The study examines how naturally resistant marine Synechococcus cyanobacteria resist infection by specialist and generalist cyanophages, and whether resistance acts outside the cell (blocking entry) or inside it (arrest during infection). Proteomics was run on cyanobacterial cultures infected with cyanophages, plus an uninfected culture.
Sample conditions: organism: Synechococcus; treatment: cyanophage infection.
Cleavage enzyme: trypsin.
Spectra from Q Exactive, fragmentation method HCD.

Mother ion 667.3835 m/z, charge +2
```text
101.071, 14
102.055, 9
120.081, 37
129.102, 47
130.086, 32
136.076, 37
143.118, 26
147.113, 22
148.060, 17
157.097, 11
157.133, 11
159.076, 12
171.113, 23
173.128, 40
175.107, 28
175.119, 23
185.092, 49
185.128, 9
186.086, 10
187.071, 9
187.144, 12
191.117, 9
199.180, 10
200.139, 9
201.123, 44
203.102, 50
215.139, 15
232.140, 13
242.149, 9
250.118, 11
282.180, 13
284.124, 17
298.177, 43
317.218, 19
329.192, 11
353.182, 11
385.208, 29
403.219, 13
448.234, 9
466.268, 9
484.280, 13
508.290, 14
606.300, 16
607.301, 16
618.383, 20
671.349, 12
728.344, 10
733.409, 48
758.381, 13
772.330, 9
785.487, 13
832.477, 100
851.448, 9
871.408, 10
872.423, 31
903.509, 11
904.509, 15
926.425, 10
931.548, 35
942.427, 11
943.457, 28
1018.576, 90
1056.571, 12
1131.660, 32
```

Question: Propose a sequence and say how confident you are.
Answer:
- TTLSVVDTSIGIK | 99%

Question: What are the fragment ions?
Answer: 147.113 (y1), 317.218 (y3), 618.383 (y6), 733.409 (y7), 832.477 (y8), 931.548 (y9), 1018.576 (y10), 1131.660 (y11), 203.102 (b2), 403.219 (b4), 129.102 (y1-H2O), 130.086 (y1-NH3), 185.092 (b2-H2O), 298.177 (b3-H2O), 385.208 (b4-H2O), 484.280 (b5-H2O), 175.107 (a2), 143.118 (internal IG-CO), 171.113 (internal IG), 173.128 (internal LS-CO), 187.144 (internal TL-CO), 201.123 (internal LS), 215.139 (internal TL)

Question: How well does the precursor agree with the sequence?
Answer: The m/z calculates to 667.3823, so the error is +1.8 ppm.

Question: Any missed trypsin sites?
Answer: It has none.

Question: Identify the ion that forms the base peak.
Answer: m/z 832.477 corresponds to y8, i.e. the last 8 residues (VDTSIGIK), charge 1+.

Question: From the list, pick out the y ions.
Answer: y1, y3, y6, y7, y8, y9, y10 and y11.